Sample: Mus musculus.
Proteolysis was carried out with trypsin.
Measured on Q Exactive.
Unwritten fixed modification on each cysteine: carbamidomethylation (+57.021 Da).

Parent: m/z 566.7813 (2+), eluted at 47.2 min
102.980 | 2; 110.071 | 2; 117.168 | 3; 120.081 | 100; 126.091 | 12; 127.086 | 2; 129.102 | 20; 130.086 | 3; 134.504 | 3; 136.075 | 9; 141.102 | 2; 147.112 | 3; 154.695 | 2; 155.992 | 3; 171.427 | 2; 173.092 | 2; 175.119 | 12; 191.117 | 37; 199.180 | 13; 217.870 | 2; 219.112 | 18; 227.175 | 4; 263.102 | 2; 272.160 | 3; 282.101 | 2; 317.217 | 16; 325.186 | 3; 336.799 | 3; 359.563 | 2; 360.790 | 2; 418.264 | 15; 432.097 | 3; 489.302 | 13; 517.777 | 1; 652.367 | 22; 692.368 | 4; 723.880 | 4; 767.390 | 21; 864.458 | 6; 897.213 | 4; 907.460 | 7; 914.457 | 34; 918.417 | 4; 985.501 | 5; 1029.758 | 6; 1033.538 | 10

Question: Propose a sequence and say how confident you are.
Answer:
* FAFDYATK[Acetyl]K (probable, 90%)

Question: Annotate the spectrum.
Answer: 120.081 immonium F, 126.091 immonium K(ac)-NH3, 129.102 y1-H2O, 130.086 y1-NH3, 136.075 immonium Y, 147.112 y1, 173.092 AT internal, 191.117 a2, 219.112 b2, 263.102 FD internal, 272.160 TK[Acetyl] internal, 317.217 y2, 418.264 y3, 489.302 y4, 652.367 y5, 767.390 y6, 914.457 y7, 985.501 y8

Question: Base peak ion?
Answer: The ion immonium F gives the peak at m/z 120.081; it corresponds to the immonium ion of phenylalanine.

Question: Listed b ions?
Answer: b2.

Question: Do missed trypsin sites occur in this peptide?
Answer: Zero missed sites.

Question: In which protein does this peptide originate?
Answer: Isocitrate dehydrogenase [NAD] subunit, mitochondrial (Idh3b, Q91VA7), residues 199 to 207.